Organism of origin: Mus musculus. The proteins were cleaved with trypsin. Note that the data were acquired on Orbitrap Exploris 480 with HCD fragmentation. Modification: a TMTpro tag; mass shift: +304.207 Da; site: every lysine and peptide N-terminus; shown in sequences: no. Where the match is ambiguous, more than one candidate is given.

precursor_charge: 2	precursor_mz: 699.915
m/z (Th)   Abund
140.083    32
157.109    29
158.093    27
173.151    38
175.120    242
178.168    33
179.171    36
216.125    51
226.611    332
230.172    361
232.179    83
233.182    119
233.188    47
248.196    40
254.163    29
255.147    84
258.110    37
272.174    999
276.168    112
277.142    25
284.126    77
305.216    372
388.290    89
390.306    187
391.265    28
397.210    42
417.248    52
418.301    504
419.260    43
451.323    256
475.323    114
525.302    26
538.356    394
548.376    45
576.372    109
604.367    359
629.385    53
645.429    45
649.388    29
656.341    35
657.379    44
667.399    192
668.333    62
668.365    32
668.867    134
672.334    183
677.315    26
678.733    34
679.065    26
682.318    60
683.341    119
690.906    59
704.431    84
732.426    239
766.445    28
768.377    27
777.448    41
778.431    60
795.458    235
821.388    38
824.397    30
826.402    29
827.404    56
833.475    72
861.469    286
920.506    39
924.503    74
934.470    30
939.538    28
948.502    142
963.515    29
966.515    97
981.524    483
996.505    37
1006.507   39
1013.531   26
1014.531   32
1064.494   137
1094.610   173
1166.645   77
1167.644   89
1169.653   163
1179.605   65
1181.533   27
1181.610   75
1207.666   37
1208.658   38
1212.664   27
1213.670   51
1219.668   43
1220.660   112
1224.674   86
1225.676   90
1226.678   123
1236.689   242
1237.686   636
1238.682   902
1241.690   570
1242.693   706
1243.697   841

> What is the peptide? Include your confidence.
{"LGEQESK": 0.99}

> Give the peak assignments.
451.323,y1
538.356,y2
667.399,y3
795.458,y4
924.503,y5
981.524,y6
418.301,b1
475.323,b2
604.367,b3
732.426,b4
861.469,b5
948.502,b6
649.388,y3-H2O
777.448,y4-H2O
778.431,y4-NH3
963.515,y6-H2O
390.306,a1
576.372,a3
704.431,a4
833.475,a5
920.506,a6
690.906,parent-H2O++
305.216,cleaved tag

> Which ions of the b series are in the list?
b1, b2, b3, b4, b5 and b6.